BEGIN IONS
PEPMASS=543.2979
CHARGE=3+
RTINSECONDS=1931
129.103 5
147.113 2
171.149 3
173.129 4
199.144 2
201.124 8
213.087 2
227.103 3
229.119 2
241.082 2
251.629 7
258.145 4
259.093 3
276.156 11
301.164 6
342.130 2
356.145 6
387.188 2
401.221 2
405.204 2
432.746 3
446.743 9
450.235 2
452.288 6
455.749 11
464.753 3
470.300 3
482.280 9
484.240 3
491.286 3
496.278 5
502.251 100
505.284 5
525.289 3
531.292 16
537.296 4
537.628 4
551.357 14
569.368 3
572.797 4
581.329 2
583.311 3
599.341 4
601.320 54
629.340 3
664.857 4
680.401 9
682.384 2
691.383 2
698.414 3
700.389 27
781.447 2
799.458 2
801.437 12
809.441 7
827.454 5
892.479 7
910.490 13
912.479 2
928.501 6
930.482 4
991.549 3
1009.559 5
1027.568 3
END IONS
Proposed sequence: EVKLVEETVVPEEK
Conf.: very strong
Molecular formula: C72H122N16O26
Theoretical neutral mass: 1626.8716 Da
Error: +0.2 ppm
Bonds covered: 10 of 13
Precursor neutral mass: 1626.872 Da
Ions assigned: 147.113 is y1, 276.156 is y2, 502.251 is y4, 251.629 is y4^2, 601.320 is y5, 301.164 is y5^2, 700.389 is y6, 801.437 is y7, 401.221 is y7^2, 930.482 is y8, 229.119 is b2, 470.300 is b4, 569.368 is b5, 698.414 is b6, 827.454 is b7, 928.501 is b8, 464.753 is b8^2, 1027.568 is b9, 129.103 is y1-H2O, 258.145 is y2-H2O, 387.188 is y3-H2O, 484.240 is y4-H2O, 583.311 is y5-H2O, 682.384 is y6-H2O, 691.383 is y12-H2O^2, 452.288 is b4-H2O, 551.357 is b5-H2O, 680.401 is b6-H2O, 809.441 is b7-H2O, 910.490 is b8-H2O, 455.749 is b8-H2O^2, 1009.559 is b9-H2O, 505.284 is b9-H2O^2, 201.124 is a2, 799.458 is a7, 537.296 is precursor-H2O^3, 537.628 is precursor-NH3^3, 171.149 is VV-CO internal, 199.144 is VV internal, 227.103 is PE internal, 241.082 is EE-H2O internal, 259.093 is EE internal, 356.145 is PEE internal

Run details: Experimental condition: run type: standard. MS2 fragmentation method: HCD. Material: synthetic peptides.